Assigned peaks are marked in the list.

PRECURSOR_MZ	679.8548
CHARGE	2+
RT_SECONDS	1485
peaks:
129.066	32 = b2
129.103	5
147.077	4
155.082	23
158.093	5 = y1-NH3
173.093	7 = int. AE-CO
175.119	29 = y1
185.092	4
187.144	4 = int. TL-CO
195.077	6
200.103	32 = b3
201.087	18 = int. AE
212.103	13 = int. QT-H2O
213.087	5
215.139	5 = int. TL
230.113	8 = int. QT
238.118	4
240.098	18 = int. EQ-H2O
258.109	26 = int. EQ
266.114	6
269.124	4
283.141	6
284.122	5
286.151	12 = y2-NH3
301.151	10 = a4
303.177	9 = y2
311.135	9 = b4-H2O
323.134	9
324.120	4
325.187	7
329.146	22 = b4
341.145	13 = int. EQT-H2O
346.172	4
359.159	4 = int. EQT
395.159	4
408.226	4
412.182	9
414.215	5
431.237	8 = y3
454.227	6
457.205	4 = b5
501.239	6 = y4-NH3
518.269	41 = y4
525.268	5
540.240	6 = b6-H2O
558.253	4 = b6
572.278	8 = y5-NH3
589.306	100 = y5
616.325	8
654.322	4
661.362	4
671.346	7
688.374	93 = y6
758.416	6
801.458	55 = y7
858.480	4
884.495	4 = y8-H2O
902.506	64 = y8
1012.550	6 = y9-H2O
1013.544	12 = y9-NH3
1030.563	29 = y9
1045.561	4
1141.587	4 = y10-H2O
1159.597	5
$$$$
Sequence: AGAEQTLVASQQR
Estimated confidence: 99%
Mods: none | Calculated monoisotopic mass: 1357.6950 Da | Backbone bonds with an ion: 11 of 12 | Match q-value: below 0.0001 | Precursor neutral mass: 1357.695 Da

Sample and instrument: The study's record names Candida albicans and Proteus mirabilis HI4320. Experimental condition: strain: HI4320; medium: KBM cell culture medium; treatment: none (unconditioned medium); time: 5 h. Protein cleavage by trypsin. Instrument | Q Exactive HF.